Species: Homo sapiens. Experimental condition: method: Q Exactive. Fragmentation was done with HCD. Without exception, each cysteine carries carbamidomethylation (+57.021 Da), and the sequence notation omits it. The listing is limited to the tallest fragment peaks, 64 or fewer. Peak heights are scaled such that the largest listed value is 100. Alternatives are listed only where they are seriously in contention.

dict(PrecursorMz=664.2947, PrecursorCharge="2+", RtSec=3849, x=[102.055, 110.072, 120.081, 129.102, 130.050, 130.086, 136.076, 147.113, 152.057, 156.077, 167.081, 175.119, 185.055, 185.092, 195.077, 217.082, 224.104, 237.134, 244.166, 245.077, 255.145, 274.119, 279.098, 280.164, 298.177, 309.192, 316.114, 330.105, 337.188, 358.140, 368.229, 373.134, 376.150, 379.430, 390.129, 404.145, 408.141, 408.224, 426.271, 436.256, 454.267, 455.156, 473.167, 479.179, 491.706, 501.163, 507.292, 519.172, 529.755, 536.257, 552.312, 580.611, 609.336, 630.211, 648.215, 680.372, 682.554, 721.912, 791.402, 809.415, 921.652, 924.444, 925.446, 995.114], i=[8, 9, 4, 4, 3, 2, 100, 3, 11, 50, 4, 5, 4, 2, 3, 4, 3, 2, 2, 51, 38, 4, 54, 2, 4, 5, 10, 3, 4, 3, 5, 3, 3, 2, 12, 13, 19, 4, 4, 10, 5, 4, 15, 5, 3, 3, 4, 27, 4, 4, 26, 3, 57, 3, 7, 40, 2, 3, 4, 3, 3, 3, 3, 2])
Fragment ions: [(102.055, "immonium E"), (110.072, "immonium H"), (136.076, "immonium Y"), (156.077, "y_1"), (167.081, "internal-PS-H2O"), (185.092, "internal-PS"), (217.082, "internal-DE-CO"), (237.134, "y_2-H2O"), (245.077, "internal-DE"), (255.145, "y_2"), (279.098, "internal-YD"), (280.164, "internal-PSI-H2O"), (298.177, "internal-PSI"), (316.114, "internal-DEA"), (368.229, "y_3"), (373.134, "internal-DEAG"), (376.150, "a_3"), (390.129, "internal-EYD-H2O"), (404.145, "b_3"), (408.141, "internal-EYD"), (479.179, "internal-YDEA"), (501.163, "b_4-H2O"), (519.172, "b_4"), (552.312, "y_5"), (609.336, "y_6"), (648.215, "b_5"), (680.372, "y_7"), (791.402, "y_8-H2O"), (809.415, "y_8"), (924.444, "y_9"), (925.446, "y_9 M+1")]
Best hit: [Gln->pyro-Glu]-QEYDEAGPSIVH
Assignment confidence: very high
PTMs: cyclisation to pyroglutamate on the N-terminus
Monoisotopic mass: 1326.5728 Da
Explained intensity: 81%
Precursor neutral mass: 1326.575 Da